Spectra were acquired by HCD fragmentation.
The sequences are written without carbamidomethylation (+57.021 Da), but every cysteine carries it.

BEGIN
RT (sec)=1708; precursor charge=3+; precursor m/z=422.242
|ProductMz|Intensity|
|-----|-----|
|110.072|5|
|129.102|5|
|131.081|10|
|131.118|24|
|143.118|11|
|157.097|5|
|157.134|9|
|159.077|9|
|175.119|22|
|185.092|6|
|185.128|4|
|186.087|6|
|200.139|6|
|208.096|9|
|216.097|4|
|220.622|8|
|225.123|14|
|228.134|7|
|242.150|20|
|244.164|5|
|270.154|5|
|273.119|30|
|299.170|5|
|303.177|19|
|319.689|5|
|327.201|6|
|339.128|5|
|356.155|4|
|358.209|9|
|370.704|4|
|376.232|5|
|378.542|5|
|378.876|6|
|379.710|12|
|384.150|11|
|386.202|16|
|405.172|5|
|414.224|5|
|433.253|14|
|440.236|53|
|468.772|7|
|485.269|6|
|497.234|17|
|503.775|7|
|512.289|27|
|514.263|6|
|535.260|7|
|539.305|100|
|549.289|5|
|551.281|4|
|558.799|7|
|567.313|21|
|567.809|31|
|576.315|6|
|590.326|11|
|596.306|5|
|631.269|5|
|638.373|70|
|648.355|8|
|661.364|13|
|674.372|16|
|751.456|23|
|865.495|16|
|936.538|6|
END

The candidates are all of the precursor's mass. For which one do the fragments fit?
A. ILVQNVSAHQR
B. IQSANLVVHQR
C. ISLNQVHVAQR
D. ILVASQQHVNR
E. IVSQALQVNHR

B, sequence IQSANLVVHQR. Matched b and y ion counts: 5 for A, 18 for B, 3 for C, 2 for D and 2 for E.

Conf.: high, 99%
Fragment ions: y1 = 175.12, y2 = 303.18, y3 = 440.24, y3++ = 220.62, y4 = 539.31, y4++ = 270.15, y5 = 638.37, y5++ = 319.69, y6 = 751.46, y6++ = 376.23, y7 = 865.50, y7++ = 433.25, y8 = 936.54, y8++ = 468.77, y9++ = 512.29, y10++ = 576.32, b2 = 242.15, b5 = 514.26, y9-NH3++ = 503.78, y10-H2O++ = 567.31, y10-NH3++ = 567.81, b2-NH3 = 225.12, b5-NH3 = 497.23, int. SA-CO = 131.08, int. SA = 159.08, int. AN = 186.09, int. NL-CO = 200.14, int. QS = 216.10, int. NL = 228.13, int. SAN = 273.12, int. ANL = 299.17, int. NLV = 327.20, int. SANL = 386.20, Imm-H = 110.07